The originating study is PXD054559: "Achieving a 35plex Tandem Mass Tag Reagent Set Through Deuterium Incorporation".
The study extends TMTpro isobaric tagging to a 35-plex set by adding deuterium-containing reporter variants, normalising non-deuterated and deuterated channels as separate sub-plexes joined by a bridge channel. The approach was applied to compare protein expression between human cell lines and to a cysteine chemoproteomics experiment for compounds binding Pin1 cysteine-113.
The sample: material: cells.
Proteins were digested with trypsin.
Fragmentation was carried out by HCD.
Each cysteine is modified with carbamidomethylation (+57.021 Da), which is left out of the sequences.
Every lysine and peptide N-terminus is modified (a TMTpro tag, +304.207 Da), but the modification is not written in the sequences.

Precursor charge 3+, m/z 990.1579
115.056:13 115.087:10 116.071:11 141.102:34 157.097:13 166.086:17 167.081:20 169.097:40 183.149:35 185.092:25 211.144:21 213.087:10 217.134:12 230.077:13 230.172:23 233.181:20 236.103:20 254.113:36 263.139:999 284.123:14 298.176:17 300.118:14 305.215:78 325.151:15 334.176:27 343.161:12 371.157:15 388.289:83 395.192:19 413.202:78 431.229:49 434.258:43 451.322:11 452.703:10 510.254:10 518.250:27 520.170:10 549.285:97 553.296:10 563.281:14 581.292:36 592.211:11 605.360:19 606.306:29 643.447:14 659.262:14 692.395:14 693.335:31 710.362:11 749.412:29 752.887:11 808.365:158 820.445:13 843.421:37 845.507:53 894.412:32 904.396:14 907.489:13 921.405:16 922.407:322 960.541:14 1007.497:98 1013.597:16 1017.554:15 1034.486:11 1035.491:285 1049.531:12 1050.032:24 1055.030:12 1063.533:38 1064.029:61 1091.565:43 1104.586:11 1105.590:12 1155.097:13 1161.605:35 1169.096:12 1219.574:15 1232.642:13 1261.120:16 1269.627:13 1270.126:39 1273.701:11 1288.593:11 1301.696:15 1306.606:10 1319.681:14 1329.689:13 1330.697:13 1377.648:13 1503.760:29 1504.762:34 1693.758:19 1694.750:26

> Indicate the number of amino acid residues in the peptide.
Residues: 24.

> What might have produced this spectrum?
EN[+0.9840]GSDNLPSSAGSGDKPLSDPAPF (confidence 0.99)

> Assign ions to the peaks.
263.139 (y2), 922.407 (b6), 1035.491 (b7), 808.365 (b5), 1007.497 (a7), 549.285 (b2), 305.215 (whole tag), 413.202 (PLSD internal), 1064.029 (b16 2+ isotope), 431.229 (y4), 434.258 (b1), 169.097 (PA internal), 1270.126 (b20 2+ isotope), 1063.533 (b16 2+), 843.421 (y8), 581.292 (PLSDPA internal), 183.149 (LP-CO internal), 141.102 (PA-CO internal), 894.412 (a6), 693.335 (b4), 606.306 (b3), 334.176 (y3), 1694.750 (b15 isotope), 185.092 (PS internal), 211.144 (LP internal), 167.081 (PS-H2O internal), 1693.758 (b15), 605.360 (GDK internal), 166.086 (y1), 298.176 (LPS internal), 1261.120 (b20-NH3 2+), 1219.574 (b9), 371.157 (SDPA internal), 300.118 (SDP internal), 284.123 (DPA internal), 904.396 (b6-H2O), 643.447 (KPL internal), 692.395 (SGDK internal), 1269.627 (b20 2+), 230.077 (DN internal), 1377.648 (b11), 157.097 (PS-CO internal), 343.161 (DNL internal), 1288.593 (b10-H2O), 510.254 (PLSDP internal), 1306.606 (b10), 213.087 (DP internal)

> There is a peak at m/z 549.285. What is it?
What appears at m/z 549.285 is b2, namely the first 2 residues (EN), charge 1+.

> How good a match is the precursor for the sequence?
We calculate m/z 990.1604, so the error is -2.6 ppm.

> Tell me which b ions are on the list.
b1, b2, b3, b4, b5, b6, b7, b9, b10, b11, b15, b16 and b20.

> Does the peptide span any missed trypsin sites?
No.